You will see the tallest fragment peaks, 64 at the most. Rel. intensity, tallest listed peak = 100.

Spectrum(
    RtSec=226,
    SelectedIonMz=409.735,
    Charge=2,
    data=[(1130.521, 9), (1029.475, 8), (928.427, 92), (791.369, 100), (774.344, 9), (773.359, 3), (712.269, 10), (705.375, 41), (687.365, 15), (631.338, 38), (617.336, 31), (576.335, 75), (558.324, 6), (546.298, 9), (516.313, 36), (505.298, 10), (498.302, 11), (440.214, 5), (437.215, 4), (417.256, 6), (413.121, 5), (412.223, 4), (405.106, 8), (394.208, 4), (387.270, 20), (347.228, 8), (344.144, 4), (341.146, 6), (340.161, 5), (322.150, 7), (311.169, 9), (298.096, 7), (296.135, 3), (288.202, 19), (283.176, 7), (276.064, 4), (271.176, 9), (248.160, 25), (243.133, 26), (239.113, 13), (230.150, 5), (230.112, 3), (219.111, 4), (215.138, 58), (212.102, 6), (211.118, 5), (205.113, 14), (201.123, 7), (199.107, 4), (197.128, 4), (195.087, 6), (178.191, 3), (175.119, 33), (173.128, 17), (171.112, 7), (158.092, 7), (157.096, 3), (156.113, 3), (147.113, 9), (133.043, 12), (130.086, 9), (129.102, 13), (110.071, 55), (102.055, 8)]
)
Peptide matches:
- LEAGTVTK (99%)
Formula: C35H63N9O13; Matched intensity: 32%; Bonds covered: 6 of 7
Explained peaks: 102.06: E immonium | 129.10: y1-H2O | 130.09: y1-NH3 | 147.11: y1 | 212.10: AGT-H2O internal | 215.14: a2 | 230.11: AGT internal | 230.15: y2-H2O | 243.13: b2 | 248.16: y2 | 347.23: y3 | 505.30: y5 | 558.32: y6-H2O | 576.34: y6 | 687.37: y7-H2O | 705.38: y7

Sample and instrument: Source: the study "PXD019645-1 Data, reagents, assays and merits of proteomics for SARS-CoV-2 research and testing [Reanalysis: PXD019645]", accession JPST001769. The peptides result from digestion with trypsin. Spectrometer: Orbitrap Fusion Lumos.